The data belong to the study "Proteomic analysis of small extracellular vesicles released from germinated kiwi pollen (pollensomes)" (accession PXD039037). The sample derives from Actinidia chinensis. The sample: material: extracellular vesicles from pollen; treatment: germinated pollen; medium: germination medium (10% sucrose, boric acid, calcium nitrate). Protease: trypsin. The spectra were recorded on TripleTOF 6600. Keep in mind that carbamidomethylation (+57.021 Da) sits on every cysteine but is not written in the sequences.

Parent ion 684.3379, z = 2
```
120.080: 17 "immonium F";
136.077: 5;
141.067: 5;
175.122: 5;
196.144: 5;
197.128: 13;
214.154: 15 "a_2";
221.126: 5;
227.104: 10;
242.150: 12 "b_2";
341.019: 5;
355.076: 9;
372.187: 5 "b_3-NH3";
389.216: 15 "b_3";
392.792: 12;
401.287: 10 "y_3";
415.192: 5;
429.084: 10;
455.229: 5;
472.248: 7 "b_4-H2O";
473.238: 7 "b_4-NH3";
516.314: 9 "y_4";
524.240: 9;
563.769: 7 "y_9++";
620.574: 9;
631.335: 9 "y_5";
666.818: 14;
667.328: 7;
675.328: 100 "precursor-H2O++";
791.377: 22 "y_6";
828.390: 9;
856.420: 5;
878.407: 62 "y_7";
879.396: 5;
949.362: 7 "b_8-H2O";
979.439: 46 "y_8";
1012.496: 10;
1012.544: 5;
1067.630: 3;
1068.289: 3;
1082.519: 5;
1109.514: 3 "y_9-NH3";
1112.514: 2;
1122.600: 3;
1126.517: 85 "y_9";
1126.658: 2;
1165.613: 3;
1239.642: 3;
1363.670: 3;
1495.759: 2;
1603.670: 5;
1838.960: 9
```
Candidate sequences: {"QLFTSCDDLLR": 0.99}
PTMs: only the fixed ones
Precursor error: +4.5 ppm
Matched intensity: 67%
From protein: 26S proteasome non-ATPase regulatory subunit 2 homolog (CEY00_Acc15043, A0A2R6QTP9)
Location: 274-284
Residues whose order the peaks leave open: Q1-L2, L9-R11